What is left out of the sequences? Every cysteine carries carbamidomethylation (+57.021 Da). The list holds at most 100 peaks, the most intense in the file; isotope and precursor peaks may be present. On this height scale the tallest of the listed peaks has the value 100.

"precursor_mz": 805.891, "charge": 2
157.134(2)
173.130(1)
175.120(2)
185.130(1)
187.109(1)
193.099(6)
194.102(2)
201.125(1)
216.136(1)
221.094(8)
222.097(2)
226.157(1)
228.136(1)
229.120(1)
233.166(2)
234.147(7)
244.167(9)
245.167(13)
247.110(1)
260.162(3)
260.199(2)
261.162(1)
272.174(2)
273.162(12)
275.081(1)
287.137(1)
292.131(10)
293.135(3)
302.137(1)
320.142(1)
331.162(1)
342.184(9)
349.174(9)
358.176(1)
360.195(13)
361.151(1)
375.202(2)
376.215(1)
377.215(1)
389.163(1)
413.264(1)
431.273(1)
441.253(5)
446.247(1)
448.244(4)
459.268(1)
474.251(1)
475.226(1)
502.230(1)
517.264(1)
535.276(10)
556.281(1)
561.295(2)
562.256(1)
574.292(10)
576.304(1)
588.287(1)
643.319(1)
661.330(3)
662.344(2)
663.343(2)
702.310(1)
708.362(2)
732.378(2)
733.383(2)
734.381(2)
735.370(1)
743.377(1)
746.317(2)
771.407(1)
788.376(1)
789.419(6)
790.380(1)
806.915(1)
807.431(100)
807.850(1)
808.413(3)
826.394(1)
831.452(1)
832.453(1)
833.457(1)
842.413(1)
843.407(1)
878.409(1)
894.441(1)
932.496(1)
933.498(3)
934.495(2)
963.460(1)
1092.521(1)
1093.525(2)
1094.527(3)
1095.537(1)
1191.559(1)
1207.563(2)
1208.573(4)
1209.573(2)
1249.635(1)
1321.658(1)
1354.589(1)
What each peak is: y2 (244.167), y3 (375.202), y4 (446.247), y6 (661.330), y7 (732.378), y8 (831.452), y9 (932.496), y10 (1092.521), b2 (221.094), b3 (292.131), y2-H2O (226.157), y3-NH3 (358.176), y6-H2O (643.319), b5-NH3 (502.230), a2 (193.099), internal ASQ (287.137), a2 isotope (194.102), b2 isotope (222.097), b3 isotope (293.135), y7 isotope (733.383), y8 isotope (832.453)
Suggested sequence: GYALNCTVASQAMPK
Match probability: 0.99
PTMs: only the fixed ones
Elemental formula: C68H111N19O22S2
Calculated monoisotopic mass: 1609.7592 Da
Explained intensity: 18%
Backbone bonds with an ion: 10 of 14
Source protein: T-complex protein 1 subunit alpha (101742382, A0A8R2AFN9)
Residues: 216-230
Taxon: Bombyx mori
Observed mass: 1609.767 Da

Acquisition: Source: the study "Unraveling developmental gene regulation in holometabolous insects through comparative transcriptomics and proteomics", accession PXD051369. Source species: Bombyx mori. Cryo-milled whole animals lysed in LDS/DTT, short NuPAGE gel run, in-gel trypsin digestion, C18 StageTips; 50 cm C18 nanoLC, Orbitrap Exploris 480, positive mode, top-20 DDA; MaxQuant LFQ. Sample conditions: material: whole animal; time: egg, freshly laid (white); stage: egg. Proteins were digested with trypsin. Run on Orbitrap Exploris 480, fragmented with HCD.